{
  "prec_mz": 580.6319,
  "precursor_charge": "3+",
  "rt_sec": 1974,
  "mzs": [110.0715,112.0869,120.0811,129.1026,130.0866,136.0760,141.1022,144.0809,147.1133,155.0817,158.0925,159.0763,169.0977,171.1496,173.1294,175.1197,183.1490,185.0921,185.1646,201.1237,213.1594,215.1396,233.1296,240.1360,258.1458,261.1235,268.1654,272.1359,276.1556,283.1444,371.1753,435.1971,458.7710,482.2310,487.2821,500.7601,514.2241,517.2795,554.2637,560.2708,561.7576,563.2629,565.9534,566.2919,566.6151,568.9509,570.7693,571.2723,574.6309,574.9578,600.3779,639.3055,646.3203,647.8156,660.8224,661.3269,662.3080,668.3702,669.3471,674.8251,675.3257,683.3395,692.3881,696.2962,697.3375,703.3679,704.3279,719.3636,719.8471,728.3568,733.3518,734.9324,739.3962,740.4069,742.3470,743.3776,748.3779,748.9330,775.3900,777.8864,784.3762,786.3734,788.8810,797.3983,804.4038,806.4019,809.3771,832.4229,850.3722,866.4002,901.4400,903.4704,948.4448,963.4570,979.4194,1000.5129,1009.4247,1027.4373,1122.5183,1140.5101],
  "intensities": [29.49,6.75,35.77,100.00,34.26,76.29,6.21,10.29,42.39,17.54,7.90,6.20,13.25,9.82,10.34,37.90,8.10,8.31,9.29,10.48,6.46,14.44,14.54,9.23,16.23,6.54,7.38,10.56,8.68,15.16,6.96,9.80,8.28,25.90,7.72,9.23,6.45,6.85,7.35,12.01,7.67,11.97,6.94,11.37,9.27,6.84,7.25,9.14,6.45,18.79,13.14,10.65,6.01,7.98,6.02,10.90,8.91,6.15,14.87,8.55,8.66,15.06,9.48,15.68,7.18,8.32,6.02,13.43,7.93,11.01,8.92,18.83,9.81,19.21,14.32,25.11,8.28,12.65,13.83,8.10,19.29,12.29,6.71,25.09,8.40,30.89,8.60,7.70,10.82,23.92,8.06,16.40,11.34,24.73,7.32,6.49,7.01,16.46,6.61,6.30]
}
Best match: KGVTTIIGGGDSVAAVEK, carrying a calcium ion in place of two protons (+37.947 Da) at an undetermined site
How sure: probable, 90%
Observed mass: 1738.874 Da
Fragment matches: 129.10 is y1-H2O | 130.09 is y1-NH3 | 147.11 is y1 | 169.10 is b2-NH3 | 258.15 is y2-H2O | 268.17 is b3-NH3 | 276.16 is y2 | 487.28 is b5 | 514.22 is y11^2 | 554.26 is b12-NH3^2 | 561.76 is y12-H2O^2 | 570.77 is y12^2 | 571.27 is y12^2+i | 574.63 is precursor-H2O^3 | 574.96 is precursor-NH3^3 | 600.38 is b6 | 639.31 is b14-NH3^2 | 647.82 is b14^2 | 674.83 is b15-NH3^2 | 675.33 is b15-NH3^2+i | 683.34 is b15^2 | 719.85 is y15-NH3^2 | 728.36 is y15^2 | 777.89 is y16^2 | 788.88 is b17-NH3^2 | 797.40 is b17^2 | 806.40 is y17^2 | 1009.42 is y11-H2O | 1027.44 is y11 | 1122.52 is y12-H2O | 1140.51 is y12

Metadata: organism=Triticum aestivum. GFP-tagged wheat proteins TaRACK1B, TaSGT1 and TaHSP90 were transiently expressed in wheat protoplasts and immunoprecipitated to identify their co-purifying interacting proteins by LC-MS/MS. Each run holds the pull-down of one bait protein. The sample: material: protoplasts; genotype: transient expression of TaSGT1-GFP; treatment: bait TaSGT1-GFP; time: 16 h after transfection; extract: immunoprecipitation eluate. Protease: trypsin. Dissociation method: HCD.